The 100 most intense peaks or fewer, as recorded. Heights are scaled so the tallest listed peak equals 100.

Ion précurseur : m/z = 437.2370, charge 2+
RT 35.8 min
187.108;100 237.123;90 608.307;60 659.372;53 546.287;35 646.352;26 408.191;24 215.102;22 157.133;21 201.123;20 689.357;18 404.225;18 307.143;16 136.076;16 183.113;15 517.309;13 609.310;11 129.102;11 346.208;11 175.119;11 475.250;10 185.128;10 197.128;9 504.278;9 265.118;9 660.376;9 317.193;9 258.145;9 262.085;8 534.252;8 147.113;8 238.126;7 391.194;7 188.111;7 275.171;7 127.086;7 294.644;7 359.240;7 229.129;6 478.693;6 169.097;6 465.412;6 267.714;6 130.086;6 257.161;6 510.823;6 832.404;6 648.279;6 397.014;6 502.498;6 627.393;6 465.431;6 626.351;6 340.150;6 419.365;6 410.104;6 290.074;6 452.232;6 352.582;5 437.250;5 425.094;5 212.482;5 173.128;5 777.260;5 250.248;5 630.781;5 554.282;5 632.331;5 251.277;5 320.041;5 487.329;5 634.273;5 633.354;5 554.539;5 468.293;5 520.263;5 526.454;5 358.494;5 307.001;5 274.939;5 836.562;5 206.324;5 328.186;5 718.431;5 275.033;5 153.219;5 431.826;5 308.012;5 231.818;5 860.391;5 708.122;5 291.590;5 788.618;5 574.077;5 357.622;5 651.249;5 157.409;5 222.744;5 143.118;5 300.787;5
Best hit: DVLAEAQK (prob. 99%)
Molecular formula: C37H64N10O14
Precursor mass error: -1.0 ppm
Bond coverage: 6 of 7
Source protein: Paladin (CHLRE_01g054800v5, A0A2K3E8A8)
Protein positions: 555-562
Organism: Chlamydomonas reinhardtii
Annotation:
147.113,y(1)+
275.171,y(2)+
346.208,y(3)+
475.250,y(4)+
546.287,y(5)+
659.372,y(6)+
215.102,b(2)+
328.186,b(3)+
129.102,y(1)-H2O+
130.086,y(1)-NH3+
257.161,y(2)-H2O+
258.145,y(2)-NH3+
187.108,a(2)+
188.111,a(2)+ iso1
660.376,y(6)+ iso1

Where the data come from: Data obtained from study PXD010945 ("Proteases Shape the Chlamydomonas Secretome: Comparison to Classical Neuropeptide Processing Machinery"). The sample analysed here came from Chlamydomonas reinhardtii. Conditions of this sample: material: soluble secretome of mating gametes; extract: SDS-PAGE gel slice, tryptic digest. Protein cleavage by trypsin. Which instrument? Orbitrap Fusion.